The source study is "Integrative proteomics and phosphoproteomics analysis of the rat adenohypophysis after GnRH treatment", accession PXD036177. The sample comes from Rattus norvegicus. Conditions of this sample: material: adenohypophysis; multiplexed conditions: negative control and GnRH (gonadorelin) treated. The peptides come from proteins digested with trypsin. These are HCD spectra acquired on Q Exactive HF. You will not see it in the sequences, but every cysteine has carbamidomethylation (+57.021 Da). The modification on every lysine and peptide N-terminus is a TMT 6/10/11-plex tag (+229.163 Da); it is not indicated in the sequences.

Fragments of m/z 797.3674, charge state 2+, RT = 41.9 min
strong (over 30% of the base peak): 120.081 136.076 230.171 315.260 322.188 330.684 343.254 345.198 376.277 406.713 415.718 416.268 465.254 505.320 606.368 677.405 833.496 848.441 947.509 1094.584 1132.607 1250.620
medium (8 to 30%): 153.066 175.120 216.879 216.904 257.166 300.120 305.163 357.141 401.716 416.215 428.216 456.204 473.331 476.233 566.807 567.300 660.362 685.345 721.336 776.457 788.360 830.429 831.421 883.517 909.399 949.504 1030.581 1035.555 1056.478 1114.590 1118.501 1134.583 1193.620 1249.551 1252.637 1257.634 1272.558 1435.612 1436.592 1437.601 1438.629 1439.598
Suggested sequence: DMSGTMGFSEFR
Posterior probability: 99%
Elemental formula: C65[13C]4H105N16[15N]O22S2; Monoisotopic mass: 1592.7166 Da; Mass error: +2.3 ppm; Share of listed intensity explained: 20%; Backbone bonds with an ion: 7 of 11; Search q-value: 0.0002; Protein match: Sorcin (Sri, A0ABK0LNI2); Location: 125-136; Observed mass: 1592.720 Da; Order not shown by the fragments: S3-T5, M6-G7, S9-E10
Annotated peaks: 175.12 y1; 322.19 y2; 1118.50 y10; 1249.55 y11; 345.20 b1; 476.23 b2; 721.34 b5; 909.40 b7; 1056.48 b8; 1272.56 b10; 305.16 y2-NH3; 788.36 parent-H2O²⁺; 120.08 imm. F; 230.17 intact tag